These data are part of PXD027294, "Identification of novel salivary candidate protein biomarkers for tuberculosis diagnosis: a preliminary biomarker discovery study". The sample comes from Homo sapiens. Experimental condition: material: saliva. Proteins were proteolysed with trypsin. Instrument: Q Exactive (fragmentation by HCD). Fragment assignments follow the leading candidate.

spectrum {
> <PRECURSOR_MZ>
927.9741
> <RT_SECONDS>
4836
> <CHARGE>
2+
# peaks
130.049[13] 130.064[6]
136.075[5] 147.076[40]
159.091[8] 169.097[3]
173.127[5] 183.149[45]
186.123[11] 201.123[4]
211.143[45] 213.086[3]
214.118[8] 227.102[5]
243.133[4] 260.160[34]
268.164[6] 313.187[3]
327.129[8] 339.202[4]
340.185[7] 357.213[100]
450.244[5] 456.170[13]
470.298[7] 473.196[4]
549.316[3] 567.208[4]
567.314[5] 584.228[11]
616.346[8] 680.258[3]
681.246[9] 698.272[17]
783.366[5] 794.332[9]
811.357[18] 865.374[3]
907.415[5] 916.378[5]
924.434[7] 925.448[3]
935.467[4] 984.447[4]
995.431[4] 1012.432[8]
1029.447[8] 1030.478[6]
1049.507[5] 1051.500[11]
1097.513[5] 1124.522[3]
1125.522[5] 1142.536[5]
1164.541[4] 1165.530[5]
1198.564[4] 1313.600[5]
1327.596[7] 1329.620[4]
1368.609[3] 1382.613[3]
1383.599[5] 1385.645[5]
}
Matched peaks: y1 +Q at 147.076, y2 +L at 260.160, y3 +P at 357.213, y4 +L at 470.298, b8 at 916.378, b10 +IL at 1142.536, b12 +WG at 1385.645, y1-NH3 at 130.049, y2-NH3 at 243.133, y3-H2O at 339.202, y3-NH3 at 340.185, b9-NH3 at 1012.432, b10-NH3 at 1125.522, b12-NH3 at 1368.609, internal-AP at 169.097, internal-LP-CO at 183.149, internal-LP at 211.143, internal-PD at 213.086, internal-GLP at 268.164, internal-PDN at 327.129, internal-PDNE at 456.170, internal-PDNEQ at 584.228, internal-PDNEQN at 698.272, imm(W) at 159.091
Suggested sequence: FAPDNEQNILWGLPLQ
Confidence in the match: 0.90
Chemical formula: C86H127N21O25
Explained intensity: 64%
Cleavages seen: 6 of 15
Protein: Protein LEG1 homolog (LEG1, Q6P5S2)
Position in protein: 78-93
Measured neutral mass: 1853.934 Da
Termini: one end was not made by the enzyme